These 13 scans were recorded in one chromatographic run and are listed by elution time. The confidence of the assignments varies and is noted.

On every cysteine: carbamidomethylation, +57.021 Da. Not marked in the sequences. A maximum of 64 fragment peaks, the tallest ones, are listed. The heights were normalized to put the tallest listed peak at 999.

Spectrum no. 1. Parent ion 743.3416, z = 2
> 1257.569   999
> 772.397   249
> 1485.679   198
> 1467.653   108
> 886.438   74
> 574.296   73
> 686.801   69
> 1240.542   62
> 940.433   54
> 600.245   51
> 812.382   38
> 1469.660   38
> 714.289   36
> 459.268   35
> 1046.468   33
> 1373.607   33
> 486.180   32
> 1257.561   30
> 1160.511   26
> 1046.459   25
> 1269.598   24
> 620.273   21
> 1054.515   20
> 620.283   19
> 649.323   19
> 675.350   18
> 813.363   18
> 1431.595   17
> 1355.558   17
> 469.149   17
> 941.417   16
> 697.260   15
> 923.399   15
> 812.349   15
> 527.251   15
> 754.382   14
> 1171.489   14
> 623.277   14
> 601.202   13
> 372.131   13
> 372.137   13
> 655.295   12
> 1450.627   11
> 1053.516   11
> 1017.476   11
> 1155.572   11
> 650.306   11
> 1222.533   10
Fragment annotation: y4 (459.268); y5 (574.296); y7 (772.397); y8 (886.438); y9 (1046.468); y10 (1160.511); y11 (1257.561); y12^2 (686.801); b5 (600.245); b6 (714.289); y7-18 (754.382); y11-17 (1240.542); y11-18^2 (620.283); y12-17 (1355.558); b6-17 (697.260); parent (1485.679); int PNC (372.131); int PNCN (486.180)
Proposed peptide: IDPNCNPTN(+0.98)GINR
Assignment confidence: 0.98
Residues the ladder does not order: P7-T8, G10-R13

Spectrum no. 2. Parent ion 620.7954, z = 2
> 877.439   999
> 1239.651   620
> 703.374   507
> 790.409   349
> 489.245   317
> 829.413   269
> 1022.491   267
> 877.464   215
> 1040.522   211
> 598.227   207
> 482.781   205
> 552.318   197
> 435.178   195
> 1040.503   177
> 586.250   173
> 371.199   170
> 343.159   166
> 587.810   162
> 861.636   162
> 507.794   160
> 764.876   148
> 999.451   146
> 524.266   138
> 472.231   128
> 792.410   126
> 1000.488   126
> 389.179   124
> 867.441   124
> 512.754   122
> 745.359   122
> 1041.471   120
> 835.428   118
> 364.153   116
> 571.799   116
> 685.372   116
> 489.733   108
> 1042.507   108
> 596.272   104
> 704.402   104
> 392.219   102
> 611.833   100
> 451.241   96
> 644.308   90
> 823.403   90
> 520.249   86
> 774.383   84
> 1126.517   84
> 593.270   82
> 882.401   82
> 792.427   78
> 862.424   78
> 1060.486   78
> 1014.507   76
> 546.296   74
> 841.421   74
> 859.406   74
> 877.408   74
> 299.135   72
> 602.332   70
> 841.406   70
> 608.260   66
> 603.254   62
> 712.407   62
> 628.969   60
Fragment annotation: y4 (489.245); y5 (602.332); y6 (703.374); y7 (790.409); y8 (877.439); y9 (1040.503); b3 (364.153); y6-18 (685.372); y9-18 (1022.491)
Proposed peptide: AEYSSTLQ(+0.98)NAR
Assignment confidence: 0.75
Could also be: AEYSSTLQN(+0.98)AR (0.20)

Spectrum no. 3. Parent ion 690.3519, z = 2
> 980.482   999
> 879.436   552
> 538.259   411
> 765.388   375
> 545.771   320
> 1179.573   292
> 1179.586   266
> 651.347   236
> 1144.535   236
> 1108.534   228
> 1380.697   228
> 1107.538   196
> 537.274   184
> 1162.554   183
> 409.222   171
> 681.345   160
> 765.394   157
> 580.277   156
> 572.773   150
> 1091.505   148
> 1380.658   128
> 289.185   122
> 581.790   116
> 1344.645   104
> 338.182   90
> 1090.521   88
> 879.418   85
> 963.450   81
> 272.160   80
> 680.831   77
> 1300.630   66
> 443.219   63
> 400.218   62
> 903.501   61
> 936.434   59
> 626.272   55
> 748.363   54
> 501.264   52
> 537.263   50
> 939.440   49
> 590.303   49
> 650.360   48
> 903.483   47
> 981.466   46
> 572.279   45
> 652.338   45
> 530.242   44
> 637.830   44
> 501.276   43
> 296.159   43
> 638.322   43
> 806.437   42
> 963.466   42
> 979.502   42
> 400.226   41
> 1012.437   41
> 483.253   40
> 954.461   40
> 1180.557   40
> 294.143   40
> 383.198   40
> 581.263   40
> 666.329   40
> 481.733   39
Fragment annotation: y2 (338.182); y3 (409.222); y4 (538.259); y5 (651.347); y6 (765.388); y6^2 (383.198); y7 (879.436); y8 (980.482); y9 (1108.534); y10 (1179.573); b3 (272.160); b4 (400.218); b5 (501.264); y6-17 (748.363); y8-17 (963.450); y8-18^2 (481.733); y9-18 (1090.521); y9-17 (1091.505); y9-18^2 (545.771); y10-17 (1162.554); y11-18^2 (637.830); y11-17^2 (638.322); b5-18 (483.253); b9-17 (954.461); parent-18^2 (681.345)
Proposed peptide: SLAQTNNIQ(+0.98)AYR
Assignment confidence: 0.95
Residues the ladder does not order: S1-L2, Y11-R12

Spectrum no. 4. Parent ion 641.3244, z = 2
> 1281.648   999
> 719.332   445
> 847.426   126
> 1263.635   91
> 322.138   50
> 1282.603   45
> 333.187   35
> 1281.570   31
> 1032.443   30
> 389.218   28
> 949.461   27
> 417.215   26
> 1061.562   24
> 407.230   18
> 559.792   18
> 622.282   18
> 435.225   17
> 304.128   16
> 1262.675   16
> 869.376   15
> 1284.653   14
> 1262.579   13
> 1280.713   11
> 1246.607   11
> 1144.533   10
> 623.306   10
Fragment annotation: y3 (333.187); y6 (622.282); y7 (719.332); y8 (847.426); y10 (1061.562); y11^2 (559.792); b3 (322.138); b4 (435.225); b9 (949.461); b3-18 (304.128); b4-18 (417.215); a4 (407.230); parent (1281.648)
Proposed peptide: YGTIKPSSDGTR
Assignment confidence: 0.99
Cleavage: one end was not made by the enzyme | Residues the ladder does not order: S7-D9, G10-R12

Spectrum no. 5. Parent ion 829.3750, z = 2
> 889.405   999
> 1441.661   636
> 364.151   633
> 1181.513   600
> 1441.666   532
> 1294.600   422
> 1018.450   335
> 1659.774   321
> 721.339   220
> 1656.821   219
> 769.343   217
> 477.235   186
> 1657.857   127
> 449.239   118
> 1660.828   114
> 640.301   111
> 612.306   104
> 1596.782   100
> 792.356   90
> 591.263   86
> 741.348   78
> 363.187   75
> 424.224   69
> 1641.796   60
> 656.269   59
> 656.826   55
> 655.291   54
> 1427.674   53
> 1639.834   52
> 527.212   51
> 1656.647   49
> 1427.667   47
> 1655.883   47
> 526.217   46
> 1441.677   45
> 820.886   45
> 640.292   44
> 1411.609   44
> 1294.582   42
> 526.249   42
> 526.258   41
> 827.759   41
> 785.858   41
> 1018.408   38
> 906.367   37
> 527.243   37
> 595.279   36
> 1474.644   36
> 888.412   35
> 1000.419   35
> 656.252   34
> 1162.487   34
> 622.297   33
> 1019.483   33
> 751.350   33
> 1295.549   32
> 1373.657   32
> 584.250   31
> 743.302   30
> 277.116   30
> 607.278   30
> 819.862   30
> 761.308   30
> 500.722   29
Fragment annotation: y3 (363.187); y4 (526.249); y5 (655.291); y6 (792.356); y7 (889.405); y8 (1018.450); y9 (1181.513); y9^2 (591.263); y10 (1294.600); y11 (1441.666); y11^2 (721.339); y12^2 (785.858); b3 (364.151); b4 (477.235); b5 (640.301); b6 (769.343); b10 (1295.549); y8-18^2 (500.722); a4 (449.239); a5 (612.306); a6 (741.348); int FIY (424.224); int PHQ(+0.98)YSE (743.302)
Proposed peptide: SEFIYEPHQ(+0.98)YSEK
Assignment confidence: 0.98
Residues the ladder does not order: S11-K13

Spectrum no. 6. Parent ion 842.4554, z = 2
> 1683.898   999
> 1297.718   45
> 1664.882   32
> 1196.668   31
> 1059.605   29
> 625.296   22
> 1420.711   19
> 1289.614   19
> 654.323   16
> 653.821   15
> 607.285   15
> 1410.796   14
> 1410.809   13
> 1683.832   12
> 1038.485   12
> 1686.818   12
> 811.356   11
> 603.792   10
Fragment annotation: y10 (1059.605); y11 (1196.668); y12 (1297.718); y13 (1410.796); b6 (625.296); b8 (811.356); b10 (1038.485); b6-18 (607.285); b12-18^2 (603.792); b13-18^2 (654.323); b14-18 (1420.711); parent (1683.898)
Proposed peptide: SGEITHGQ(+0.98)INVSTLVK
Assignment confidence: 0.85
From protein: T9SS C-terminal target domain-containing protein (D1632_15930, A0A3M7L8W7) | Residues the ladder does not order: S1-E3, G7-Q8, I9-N10, V11-K16

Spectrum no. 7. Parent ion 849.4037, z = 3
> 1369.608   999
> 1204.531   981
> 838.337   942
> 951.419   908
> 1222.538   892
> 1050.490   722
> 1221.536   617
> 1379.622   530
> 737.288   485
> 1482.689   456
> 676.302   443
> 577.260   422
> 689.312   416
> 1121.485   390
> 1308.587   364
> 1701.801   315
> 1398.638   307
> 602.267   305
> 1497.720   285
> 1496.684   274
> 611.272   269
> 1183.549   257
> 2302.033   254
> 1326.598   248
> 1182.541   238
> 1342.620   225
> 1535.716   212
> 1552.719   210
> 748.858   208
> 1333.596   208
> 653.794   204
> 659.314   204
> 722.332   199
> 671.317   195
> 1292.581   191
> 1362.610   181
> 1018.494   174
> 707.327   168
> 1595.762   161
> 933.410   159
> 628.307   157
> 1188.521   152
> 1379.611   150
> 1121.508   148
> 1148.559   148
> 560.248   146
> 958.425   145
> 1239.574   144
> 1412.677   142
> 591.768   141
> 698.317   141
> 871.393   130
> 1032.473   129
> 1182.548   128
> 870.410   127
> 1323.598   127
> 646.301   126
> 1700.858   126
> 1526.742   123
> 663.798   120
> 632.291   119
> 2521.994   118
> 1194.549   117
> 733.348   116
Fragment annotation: y6 (577.260); y7 (737.288); y8 (838.337); y9 (951.419); y10 (1050.490); y23^2 (1194.549); b7 (707.327); b11 (1182.541); b12 (1239.574); b13 (1326.598); b15 (1496.684); b16 (1595.762); y9-18 (933.410); y10-18 (1032.473); b7-18 (689.312); b12-18 (1221.536); b12-17 (1222.538); b13-18 (1308.587); b14-18 (1379.622); b11+i (1183.549)
Proposed peptide: TGLFSNSPTNYGSAVVLTCGSN(+0.98)GNK
Assignment confidence: 0.70
Could also be: TGLFSNSPTNYGSAVVLTCGSNGN(+0.98)K (0.15)
From protein: Uncharacterized protein (D1632_15980, A0A3M7L8X8)

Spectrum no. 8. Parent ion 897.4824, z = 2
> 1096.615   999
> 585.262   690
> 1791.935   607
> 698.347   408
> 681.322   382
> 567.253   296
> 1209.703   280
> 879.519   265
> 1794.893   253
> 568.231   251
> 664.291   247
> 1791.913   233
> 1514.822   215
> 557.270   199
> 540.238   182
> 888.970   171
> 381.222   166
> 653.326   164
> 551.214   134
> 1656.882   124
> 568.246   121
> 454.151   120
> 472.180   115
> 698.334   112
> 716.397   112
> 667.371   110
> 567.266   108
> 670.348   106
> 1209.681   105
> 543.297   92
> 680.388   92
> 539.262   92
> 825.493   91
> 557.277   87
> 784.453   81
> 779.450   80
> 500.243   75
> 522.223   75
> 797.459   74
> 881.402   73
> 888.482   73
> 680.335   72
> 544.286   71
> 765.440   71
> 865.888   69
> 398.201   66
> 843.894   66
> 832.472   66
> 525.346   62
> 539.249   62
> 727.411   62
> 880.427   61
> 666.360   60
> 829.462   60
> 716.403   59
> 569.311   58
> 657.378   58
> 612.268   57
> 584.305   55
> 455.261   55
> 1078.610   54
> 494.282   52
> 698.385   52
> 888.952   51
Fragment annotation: y3 (381.222); y4 (544.286); y5 (657.378); y7 (829.462); y10 (1096.615); y11 (1209.703); b4 (472.180); b5 (585.262); b6 (698.347); y10-18 (1078.610); b5-18 (567.253); b5-17 (568.231); b6-18 (680.335); b6-17 (681.322); a5 (557.270); a6 (670.348); parent-18^2 (888.482); parent-17^2 (888.970)
Proposed peptide: QNN(+0.98)NLIPGIATLYPHK
Assignment confidence: 0.40
Could also be: QN(+0.98)NNLIPGIATLYPHK (0.20); QNNN(+0.98)LIPGIATLYPHK (0.15); Q(+0.98)NNNLIPGIATLYPHK (0.15)
From protein: T9SS C-terminal target domain-containing protein (D1632_04235, A0A3M7LEM2)

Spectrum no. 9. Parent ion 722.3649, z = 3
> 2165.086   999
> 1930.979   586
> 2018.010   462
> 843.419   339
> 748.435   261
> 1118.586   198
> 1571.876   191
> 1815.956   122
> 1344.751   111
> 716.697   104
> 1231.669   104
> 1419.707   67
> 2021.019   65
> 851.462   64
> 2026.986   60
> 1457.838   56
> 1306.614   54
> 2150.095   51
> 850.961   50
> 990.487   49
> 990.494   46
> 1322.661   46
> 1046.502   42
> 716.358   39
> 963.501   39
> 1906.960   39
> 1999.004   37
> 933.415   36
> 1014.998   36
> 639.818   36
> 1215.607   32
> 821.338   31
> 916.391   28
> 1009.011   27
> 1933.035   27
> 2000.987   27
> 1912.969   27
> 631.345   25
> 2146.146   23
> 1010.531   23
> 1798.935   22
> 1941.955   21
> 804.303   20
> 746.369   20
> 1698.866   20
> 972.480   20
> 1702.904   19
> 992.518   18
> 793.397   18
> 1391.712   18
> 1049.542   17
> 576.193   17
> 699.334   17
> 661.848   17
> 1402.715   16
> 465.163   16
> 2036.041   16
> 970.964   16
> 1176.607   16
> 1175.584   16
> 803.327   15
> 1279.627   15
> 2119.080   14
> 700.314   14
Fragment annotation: y6 (631.345); y7 (746.369); y8 (843.419); y9 (990.487); y10 (1118.586); y11 (1231.669); y12 (1344.751); y13 (1457.838); y14 (1571.876); y15^2 (850.961); y16 (1815.956); y17 (1930.979); y18 (2018.010); b4 (465.163); b7 (821.338); b10 (1175.584); b11 (1322.661); b12 (1419.707); y9-18 (972.480); y16-17 (1798.935); y17-18 (1912.969); b5-18 (576.193); b7-18 (803.327); b7-17 (804.303); b8-18 (916.391); b18-18 (2000.987); a12 (1391.712); parent-18^3 (716.358); parent-17^3 (716.697); parent (2165.086); y15^2+i (851.462)
Proposed peptide: FSDN(+0.98)ENLIIKFPDAEGNIK
Assignment confidence: 0.90
From protein: T9SS C-terminal target domain-containing protein (D1632_16740, A0A3M7L8S5) | Residues the ladder does not order: A14-K19

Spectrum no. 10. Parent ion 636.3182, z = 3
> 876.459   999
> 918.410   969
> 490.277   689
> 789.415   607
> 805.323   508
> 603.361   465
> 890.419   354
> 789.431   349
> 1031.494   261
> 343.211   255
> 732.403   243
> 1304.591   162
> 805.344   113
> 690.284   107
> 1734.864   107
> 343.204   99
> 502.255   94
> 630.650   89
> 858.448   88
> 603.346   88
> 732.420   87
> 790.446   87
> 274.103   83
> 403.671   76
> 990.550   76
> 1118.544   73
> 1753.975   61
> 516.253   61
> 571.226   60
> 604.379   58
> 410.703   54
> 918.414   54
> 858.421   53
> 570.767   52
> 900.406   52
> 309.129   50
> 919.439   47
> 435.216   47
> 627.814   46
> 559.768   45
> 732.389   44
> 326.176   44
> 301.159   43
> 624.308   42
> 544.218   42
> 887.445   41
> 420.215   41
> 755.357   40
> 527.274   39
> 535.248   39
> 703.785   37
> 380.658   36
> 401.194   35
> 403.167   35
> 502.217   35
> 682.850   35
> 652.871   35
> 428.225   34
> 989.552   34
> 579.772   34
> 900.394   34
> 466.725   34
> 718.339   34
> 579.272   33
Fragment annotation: y3 (343.211); y4 (490.277); y5 (603.361); y6 (732.403); y7 (789.431); y8 (876.459); y9 (989.552); b5 (544.218); b7 (805.323); b7^2 (403.167); b8 (918.410); b9 (1031.494); b9^2 (516.253); b10^2 (559.768); b12 (1304.591); y8-18 (858.448); b8-18 (900.394); b11-18^2 (579.272); b11-17^2 (579.772); a8 (890.419); parent-17^3 (630.650); int SGE (274.103)
Proposed peptide: AYGHN(+0.98)FNLLSGEIFPAR
Assignment confidence: 0.80
Could also be: AYGHNFN(+0.98)LLSGEIFPAR (0.15)
From protein: Fibrobacter succinogenes major paralogous domain-containing protein (D1632_06130, A0A3M7LB12)

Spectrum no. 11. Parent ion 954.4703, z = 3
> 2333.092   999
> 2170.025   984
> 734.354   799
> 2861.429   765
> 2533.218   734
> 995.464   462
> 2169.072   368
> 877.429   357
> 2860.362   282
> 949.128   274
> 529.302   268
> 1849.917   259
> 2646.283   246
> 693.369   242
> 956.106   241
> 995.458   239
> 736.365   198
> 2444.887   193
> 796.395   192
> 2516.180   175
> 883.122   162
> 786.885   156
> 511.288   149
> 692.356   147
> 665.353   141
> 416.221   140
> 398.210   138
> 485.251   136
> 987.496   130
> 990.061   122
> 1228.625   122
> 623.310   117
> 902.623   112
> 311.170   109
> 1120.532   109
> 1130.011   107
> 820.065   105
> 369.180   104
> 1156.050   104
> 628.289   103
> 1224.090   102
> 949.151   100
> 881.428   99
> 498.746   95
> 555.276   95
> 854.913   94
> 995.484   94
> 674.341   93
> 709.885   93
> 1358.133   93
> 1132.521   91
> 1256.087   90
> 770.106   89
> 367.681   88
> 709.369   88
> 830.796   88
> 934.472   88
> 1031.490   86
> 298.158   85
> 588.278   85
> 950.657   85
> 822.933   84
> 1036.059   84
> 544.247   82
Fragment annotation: y7 (734.354); y7^2 (367.681); y8 (881.428); y9 (995.464); y19 (2170.025); y20 (2333.092); y22 (2533.218); y23 (2646.283); b4 (416.221); b5 (529.302); b6 (692.356); b15^2 (877.429); b24^2 (1358.133); y22-17 (2516.180); b3-18 (311.170); b4-18 (398.210); b5-18 (511.288); b6-18 (674.341); b14-18^2 (786.885); b16-17 (1849.917)
Proposed peptide: NTISIYPNPAKN(+0.98)EFYINFPSNTMGK
Assignment confidence: 0.50
Could also be: NTISIYPN(+0.98)PAKNEFYINFPSNTMGK (0.35)
From protein: T9SS C-terminal target domain-containing protein (D1632_13320, A0A3M7L755)

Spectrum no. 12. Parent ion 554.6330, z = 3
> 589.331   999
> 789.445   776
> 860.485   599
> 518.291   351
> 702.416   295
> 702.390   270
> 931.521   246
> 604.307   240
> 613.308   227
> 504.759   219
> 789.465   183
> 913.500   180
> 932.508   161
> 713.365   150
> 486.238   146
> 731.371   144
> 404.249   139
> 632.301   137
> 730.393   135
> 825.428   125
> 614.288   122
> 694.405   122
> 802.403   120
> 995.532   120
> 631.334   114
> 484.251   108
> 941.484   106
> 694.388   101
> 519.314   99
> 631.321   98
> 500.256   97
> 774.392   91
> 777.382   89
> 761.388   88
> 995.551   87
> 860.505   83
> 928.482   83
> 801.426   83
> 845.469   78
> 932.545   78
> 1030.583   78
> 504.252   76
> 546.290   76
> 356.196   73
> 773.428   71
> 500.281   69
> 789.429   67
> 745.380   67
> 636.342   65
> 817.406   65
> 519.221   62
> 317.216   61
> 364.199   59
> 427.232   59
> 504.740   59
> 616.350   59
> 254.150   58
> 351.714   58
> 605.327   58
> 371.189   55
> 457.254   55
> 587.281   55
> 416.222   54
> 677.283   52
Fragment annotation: y3 (317.216); y4 (404.249); y5 (518.291); y6 (589.331); y7 (702.416); y7^2 (351.714); y8 (789.445); y9 (860.485); y10 (931.521); y11 (1030.583); b5 (356.196); b6 (484.251); b7 (631.321); b8 (730.393); b9 (801.426); y5-18 (500.281); y10-18 (913.500); y10-18^2 (457.254); b7-18 (613.308); b7-17 (614.288); b8-17 (713.365); b11-18 (941.484); a8 (702.390); a9 (773.428)
Proposed peptide: GGAGLQFVAASIANSGLK selected as M+1
Assignment confidence: 0.80
Could also be: GGAGLQ(+0.98)FVAASIANSGLK (0.05)

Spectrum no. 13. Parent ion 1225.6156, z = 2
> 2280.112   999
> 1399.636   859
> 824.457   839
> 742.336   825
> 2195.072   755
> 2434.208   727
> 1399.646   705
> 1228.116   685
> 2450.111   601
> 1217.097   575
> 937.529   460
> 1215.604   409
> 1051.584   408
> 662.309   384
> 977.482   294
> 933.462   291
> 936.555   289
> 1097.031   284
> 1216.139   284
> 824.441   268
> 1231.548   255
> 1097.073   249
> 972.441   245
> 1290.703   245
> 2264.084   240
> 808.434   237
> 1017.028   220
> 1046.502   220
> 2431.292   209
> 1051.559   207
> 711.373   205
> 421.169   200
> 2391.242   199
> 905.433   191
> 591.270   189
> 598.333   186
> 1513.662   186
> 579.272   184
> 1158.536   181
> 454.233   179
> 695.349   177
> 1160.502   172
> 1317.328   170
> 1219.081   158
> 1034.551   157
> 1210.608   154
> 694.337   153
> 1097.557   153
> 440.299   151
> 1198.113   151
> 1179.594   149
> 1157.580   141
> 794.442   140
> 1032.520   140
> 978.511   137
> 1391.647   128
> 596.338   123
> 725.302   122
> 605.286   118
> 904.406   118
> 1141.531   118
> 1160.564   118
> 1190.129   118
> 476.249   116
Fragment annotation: y5 (579.272); y6 (742.336); y8 (972.441); y10 (1160.502); y11 (1231.548); y13 (1399.636); y14 (1513.662); y20^2 (1097.031); y21 (2280.112); b6 (596.338); b7 (711.373); b8 (824.457); b9 (937.529); b10 (1051.584); b13 (1290.703); y6-17 (725.302); b7-17 (694.337); b10-17 (1034.551); parent-17^2 (1217.097)
Proposed peptide: VASPQLN(+0.98)IINPAAGMMVYDTTSR
Assignment confidence: 0.90
Could also be: VASPQ(+0.98)LNIINPAAGMMVYDTTSR (0.10)
Residues the ladder does not order: V1-A2, P4-L6, P11-A12, G14-M15, M16-V17, D19-R23

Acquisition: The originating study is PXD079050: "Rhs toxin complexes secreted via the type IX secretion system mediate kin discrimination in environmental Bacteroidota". The sample analysed here came from Chryseobacterium nematophagum. Recorded for this sample: material: culture supernatant (secreted proteins); genotype: wild type; time: overnight culture; extract: TCA precipitation. The peptides come from proteins digested with trypsin. Data were collected on timsTOF HT.